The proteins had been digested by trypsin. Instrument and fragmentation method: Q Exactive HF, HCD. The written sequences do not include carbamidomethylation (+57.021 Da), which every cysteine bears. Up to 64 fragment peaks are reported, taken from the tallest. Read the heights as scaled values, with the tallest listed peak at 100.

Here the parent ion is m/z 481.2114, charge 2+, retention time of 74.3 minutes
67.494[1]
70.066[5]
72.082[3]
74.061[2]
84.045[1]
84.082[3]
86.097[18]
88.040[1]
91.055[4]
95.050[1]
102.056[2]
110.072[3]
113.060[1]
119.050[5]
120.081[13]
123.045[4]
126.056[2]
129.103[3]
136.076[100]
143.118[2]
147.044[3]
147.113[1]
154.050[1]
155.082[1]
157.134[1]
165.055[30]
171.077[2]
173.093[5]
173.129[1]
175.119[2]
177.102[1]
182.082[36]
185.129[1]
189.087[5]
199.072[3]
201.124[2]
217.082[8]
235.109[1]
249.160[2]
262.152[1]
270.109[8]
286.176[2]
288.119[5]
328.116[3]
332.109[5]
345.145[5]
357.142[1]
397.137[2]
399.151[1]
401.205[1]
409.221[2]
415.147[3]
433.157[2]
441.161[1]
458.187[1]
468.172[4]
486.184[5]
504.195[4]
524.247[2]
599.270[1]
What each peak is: 182.08 is y1, 345.15 is y2, 217.08 is b2, 332.11 is b3, 433.16 is b4, 504.20 is b5, 199.07 is b2-H2O, 415.15 is b4-H2O, 486.18 is b5-H2O, 599.27 is b6-H2O, 189.09 is a2, 155.08 is TA-H2O internal, 157.13 is AL-CO internal, 173.09 is TA internal, 185.13 is AL internal, 270.11 is DTA-H2O internal, 286.18 is TAL internal, 288.12 is DTA internal, 401.21 is DTAL internal, 74.06 is immonium T, 84.05 is immonium E-H2O, 86.10 is immonium L/I, 88.04 is immonium D, 102.06 is immonium E, 136.08 is immonium Y
Sequence: SEDTALYY - low / SEDTAIYY - low
The sequence fits with Ile and with Leu.